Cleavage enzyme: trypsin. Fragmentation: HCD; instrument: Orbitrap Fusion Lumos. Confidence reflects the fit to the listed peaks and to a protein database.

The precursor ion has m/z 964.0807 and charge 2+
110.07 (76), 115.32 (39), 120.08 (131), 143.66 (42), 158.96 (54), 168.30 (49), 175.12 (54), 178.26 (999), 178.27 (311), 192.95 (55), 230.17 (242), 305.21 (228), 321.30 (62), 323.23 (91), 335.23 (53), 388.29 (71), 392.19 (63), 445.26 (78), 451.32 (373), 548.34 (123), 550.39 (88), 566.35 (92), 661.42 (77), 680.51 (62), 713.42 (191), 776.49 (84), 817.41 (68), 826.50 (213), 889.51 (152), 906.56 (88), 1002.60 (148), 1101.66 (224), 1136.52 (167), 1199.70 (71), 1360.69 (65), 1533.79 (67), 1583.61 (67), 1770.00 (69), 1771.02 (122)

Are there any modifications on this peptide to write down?
Yes. The peptide carries the following: a TMTpro tag on K2 and a TMTpro tag on K11.

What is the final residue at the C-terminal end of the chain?
Residue: lysine (K).

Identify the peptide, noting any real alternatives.
1. DK[+304.2071]LNNLVLFDK[+304.2071] (prob. 0.99)

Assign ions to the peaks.
ion	m/z
y1	451.32
whole tag	305.21
b7	1101.66
y4	826.50
y3	713.42
b5	889.51
b6	1002.60
immonium F	120.08
b2	548.34
y2	566.35
y10^2+	906.56
b3	661.42

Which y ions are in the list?
y1, y2, y3, y4 and y10.

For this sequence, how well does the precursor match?
Error +1.7 ppm vs. calculated m/z 964.0790.